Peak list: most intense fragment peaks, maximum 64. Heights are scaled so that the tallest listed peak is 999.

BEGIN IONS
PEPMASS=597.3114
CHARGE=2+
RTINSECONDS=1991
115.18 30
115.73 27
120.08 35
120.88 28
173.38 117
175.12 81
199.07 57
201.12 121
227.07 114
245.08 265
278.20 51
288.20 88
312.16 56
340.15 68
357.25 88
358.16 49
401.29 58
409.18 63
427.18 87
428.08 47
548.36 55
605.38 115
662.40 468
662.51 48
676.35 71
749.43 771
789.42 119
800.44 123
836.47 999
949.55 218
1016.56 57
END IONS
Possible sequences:
#1 EDLSSGGFILR	high
Formula: C52H84N14O18
Error: -0.5 ppm
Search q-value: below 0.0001
Protein: Trehalase (FEAC_05640, A0A0D8FX71)
Observed mass: 1192.608 Da
Stretches of unproven order: E1-D2
Labelled peaks: 175.12 is y1; 288.20 is y2; 401.29 is y3; 548.36 is y4; 605.38 is y5; 662.40 is y6; 749.43 is y7; 836.47 is y8; 949.55 is y9; 245.08 is b2; 358.16 is b3; 227.07 is b2-H2O; 340.15 is b3-H2O; 427.18 is b4-H2O; 201.12 is LS internal; 120.08 is F immonium

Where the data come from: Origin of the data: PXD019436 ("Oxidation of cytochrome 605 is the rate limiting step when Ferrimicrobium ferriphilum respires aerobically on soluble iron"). The specimen is from Ferrimicrobium acidiphilum DSM 19497. The sample: strain: DSM 19497; material: cells. Proteolytic enzyme: trypsin. Measured on Orbitrap Fusion (HCD).